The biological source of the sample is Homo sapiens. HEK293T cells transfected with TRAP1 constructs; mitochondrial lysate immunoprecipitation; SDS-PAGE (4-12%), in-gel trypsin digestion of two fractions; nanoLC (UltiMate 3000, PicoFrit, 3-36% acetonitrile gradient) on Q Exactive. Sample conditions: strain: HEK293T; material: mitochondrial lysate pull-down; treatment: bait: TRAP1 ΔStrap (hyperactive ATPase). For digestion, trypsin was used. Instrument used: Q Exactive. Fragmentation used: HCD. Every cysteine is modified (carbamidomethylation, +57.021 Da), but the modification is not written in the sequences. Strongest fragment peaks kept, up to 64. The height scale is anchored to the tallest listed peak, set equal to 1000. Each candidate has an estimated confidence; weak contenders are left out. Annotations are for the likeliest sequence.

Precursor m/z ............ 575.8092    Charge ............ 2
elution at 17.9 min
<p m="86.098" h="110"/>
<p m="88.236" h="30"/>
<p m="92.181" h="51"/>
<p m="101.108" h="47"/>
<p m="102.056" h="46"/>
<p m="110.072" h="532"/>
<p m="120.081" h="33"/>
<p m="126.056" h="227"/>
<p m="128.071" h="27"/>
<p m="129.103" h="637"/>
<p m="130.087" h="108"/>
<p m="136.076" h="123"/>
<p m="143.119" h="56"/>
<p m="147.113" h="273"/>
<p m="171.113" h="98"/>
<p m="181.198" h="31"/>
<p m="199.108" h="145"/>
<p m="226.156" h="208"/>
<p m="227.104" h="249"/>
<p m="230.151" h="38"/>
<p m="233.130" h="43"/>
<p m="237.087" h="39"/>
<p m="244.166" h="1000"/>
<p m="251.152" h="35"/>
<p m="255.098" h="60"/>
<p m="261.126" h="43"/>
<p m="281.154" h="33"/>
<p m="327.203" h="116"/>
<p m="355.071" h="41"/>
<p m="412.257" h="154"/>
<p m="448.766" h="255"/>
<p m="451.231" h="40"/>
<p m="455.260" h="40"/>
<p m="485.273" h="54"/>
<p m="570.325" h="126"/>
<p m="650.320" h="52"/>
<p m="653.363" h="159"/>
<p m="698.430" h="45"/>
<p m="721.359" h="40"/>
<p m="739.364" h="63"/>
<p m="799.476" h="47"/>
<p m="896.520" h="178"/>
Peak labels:
y1	147.113
y2	244.166
y4	412.257
y6	570.325
y7	698.430
y8	799.476
y9	896.520
y9(2+)	448.766
b1	126.056
b2	255.098
b7	739.364
y1-H2O	129.103
y1-NH3	130.087
y2-H2O	226.156
b2-H2O	237.087
b6-H2O	650.320
b7-H2O	721.359
a2	227.104
int(PT-CO)	171.113
int(PT)	199.108
int(TK)	230.151
int(PTK)	327.203
int(PTKSA)	485.273
imm. K	101.108
imm. E	102.056
Leading candidate: (fo)-PEPTKSAPAPK
Reliability: 90%
Mods: formylation on the N-terminus
Theoretical neutral mass: 1149.6030 Da
Intensity explained: 75%
Cleavages seen: 8 of 10
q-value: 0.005
Source protein: Histone H2B type 1-D (H2BC5, P58876)
Location: 2-12
Stretches of unproven order: S6-A7, P8-A9